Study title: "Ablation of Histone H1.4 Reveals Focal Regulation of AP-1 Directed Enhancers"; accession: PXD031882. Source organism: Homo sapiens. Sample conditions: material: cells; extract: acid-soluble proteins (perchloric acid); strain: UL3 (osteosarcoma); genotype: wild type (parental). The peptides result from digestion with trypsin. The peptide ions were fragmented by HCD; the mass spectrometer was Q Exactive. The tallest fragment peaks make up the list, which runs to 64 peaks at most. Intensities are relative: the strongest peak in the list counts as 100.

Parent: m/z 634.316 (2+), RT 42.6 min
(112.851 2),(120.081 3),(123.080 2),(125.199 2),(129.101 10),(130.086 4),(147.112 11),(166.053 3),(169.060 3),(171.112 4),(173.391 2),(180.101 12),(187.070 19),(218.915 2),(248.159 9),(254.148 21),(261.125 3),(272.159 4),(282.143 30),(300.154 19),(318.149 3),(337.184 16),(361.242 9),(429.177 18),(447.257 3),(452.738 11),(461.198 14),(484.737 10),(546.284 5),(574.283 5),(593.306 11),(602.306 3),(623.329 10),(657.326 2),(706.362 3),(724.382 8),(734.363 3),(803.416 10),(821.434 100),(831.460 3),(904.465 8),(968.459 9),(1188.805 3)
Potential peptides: {"EGIM[+15.9949]PTFDLTK": "very strong"}
Modifications: oxidation on M4 | Theoretical neutral mass: 1266.6166 Da | Bonds covered: 8 of 10 | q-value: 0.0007
Peak annotations:
(112.851 2) (?),(120.081 3) (immonium F),(123.080 2) (?),(125.199 2) (?),(129.101 10) (y1-H2O),(130.086 4) (y1-NH3),(147.112 11) (y1),(166.053 3) (?),(169.060 3) (b2-H2O),(171.112 4) (int. GI),(173.391 2) (?),(180.101 12) (?),(187.070 19) (b2),(218.915 2) (?),(248.159 9) (y2),(254.148 21) (?),(261.125 3) (int. IM[+15.9949]),(272.159 4) (a3),(282.143 30) (b3-H2O),(300.154 19) (b3),(318.149 3) (?),(337.184 16) (?),(361.242 9) (y3),(429.177 18) (b4-H2O),(447.257 3) (?),(452.738 11) (y8-CH4SO++),(461.198 14) (int. PTFD),(484.737 10) (y8++),(546.284 5) (?),(574.283 5) (int. PTFDL),(593.306 11) (?),(602.306 3) (?),(623.329 10) (y5),(657.326 2) (?),(706.362 3) (?),(724.382 8) (y6),(734.363 3) (?),(803.416 10) (?),(821.434 100) (y7),(831.460 3) (?),(904.465 8) (y8-CH4SO),(968.459 9) (y8),(1188.805 3) (?)